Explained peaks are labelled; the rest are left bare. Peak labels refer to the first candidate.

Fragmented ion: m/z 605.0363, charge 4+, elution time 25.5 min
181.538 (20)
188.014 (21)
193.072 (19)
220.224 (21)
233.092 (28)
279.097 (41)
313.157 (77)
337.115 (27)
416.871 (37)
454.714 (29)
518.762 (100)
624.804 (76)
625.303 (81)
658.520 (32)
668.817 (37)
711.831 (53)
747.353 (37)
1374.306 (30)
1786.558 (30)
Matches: unknown

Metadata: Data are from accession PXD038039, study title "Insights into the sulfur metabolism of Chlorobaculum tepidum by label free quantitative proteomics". The sample was taken from Chlorobaculum tepidum TLS. Sample conditions: material: extracellular sulfur globules; time: 20 hours post incubation. The proteins were cleaved with trypsin. Which fragmentation method? HCD.